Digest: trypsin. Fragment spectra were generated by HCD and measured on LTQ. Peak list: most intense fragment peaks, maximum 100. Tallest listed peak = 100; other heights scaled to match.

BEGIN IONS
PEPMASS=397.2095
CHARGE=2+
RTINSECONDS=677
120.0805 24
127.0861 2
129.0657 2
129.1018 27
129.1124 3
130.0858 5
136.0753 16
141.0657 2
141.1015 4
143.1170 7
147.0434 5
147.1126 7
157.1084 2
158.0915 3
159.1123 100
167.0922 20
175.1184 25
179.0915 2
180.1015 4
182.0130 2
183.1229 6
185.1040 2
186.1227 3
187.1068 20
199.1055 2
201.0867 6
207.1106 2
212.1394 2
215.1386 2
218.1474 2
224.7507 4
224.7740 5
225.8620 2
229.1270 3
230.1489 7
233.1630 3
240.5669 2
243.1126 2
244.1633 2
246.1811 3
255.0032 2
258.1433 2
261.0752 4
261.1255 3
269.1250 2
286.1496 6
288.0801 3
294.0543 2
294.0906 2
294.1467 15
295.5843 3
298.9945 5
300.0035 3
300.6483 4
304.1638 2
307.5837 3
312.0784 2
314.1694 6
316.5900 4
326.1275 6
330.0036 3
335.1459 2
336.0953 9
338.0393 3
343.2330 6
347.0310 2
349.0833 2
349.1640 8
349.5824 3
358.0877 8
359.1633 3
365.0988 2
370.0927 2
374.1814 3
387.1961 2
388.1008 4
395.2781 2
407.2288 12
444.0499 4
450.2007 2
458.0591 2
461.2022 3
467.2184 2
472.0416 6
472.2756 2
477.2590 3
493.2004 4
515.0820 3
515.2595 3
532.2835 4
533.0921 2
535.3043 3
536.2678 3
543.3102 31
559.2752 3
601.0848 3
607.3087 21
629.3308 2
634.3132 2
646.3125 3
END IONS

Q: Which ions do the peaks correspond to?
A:
147.11  y(1) +K
294.15  y(2) +M[Oxidation]
407.23  y(3) +I
536.27  y(4) +E
607.31  y(5) +A
187.11  b(2) +SV
258.14  b(3) +A
129.10  y(1)-H2O
130.09  y(1)-NH3
343.23  y(3)-CH4SO
472.28  y(4)-CH4SO
543.31  y(5)-CH4SO
159.11  a(2)
230.15  a(3)
314.17  int AEI
461.20  int AEIM[Oxidation]

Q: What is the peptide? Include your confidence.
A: SVAEIM[Oxidation]K (confidence 0.95)

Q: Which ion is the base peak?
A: m/z 159.1123: a(2), the first 2 residues (SV), charge 1+, minus CO.

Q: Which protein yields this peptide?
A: Probable 6-phosphogluconolactonase 5 (PGL5, Q8LEV7), residues 217 to 223; it is shared, with other genes numbering 3.

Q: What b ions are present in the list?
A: b2 and b3.

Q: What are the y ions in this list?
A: y1, y2, y3, y4 and y5.